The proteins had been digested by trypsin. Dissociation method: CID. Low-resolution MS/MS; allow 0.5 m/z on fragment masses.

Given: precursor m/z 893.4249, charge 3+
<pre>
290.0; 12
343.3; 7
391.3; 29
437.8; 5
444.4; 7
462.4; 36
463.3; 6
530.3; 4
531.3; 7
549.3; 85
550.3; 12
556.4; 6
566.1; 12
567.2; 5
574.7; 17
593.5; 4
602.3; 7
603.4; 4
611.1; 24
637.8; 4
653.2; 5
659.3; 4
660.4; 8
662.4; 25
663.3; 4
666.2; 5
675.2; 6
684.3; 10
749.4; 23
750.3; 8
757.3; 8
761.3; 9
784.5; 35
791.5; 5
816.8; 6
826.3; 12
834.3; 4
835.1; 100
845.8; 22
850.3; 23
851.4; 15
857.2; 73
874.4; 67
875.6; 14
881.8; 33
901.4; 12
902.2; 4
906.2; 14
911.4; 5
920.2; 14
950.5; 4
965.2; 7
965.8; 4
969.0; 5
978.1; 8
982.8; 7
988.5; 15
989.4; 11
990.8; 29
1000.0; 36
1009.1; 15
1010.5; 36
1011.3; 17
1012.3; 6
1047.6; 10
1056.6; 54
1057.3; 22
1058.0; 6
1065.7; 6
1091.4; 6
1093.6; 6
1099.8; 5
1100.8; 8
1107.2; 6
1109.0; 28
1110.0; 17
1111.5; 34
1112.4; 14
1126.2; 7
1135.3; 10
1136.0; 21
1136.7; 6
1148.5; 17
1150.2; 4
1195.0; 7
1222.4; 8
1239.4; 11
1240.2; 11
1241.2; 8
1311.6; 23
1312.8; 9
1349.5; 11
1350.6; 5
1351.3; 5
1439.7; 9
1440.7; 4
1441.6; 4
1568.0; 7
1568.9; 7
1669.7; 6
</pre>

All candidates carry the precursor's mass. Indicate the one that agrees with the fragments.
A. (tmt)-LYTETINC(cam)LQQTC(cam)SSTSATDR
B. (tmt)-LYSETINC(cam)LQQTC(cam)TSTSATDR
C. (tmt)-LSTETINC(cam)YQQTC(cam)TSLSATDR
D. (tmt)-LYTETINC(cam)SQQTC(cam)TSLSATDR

C, (tmt)-LSTETINC(cam)YQQTC(cam)TSLSATDR.

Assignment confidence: confident
Assigned peaks: 290.0 is y2, 343.3 is b1, 391.3 is y3, 462.4 is y4, 463.3 is y4 isotope, 549.3 is y5, 550.3 is y5 isotope, 556.4 is y10++, 660.4 is b4, 662.4 is y6, 663.3 is y6 isotope, 684.3 is y12++, 749.4 is y7, 750.3 is y7 isotope, 784.5 is b11++, 835.1 is b12++, 845.8 is y14++, 850.3 is y8, 851.4 is y8 isotope, 874.4 is b6, 875.6 is b6 isotope, 906.2 is b13-H2O++, 950.5 is y16-H2O++, 988.5 is b7, 989.4 is b7 isotope, 1000.0 is b15-H2O++, 1009.1 is b15++, 1010.5 is y9, 1011.3 is y9 isotope, 1056.6 is b16-H2O++, 1109.0 is b17++, 1111.5 is y10, 1112.4 is y10 isotope, 1148.5 is b8, 1239.4 is y11, 1311.6 is b9, 1312.8 is b9 isotope, 1439.7 is b10, 1440.7 is b10 isotope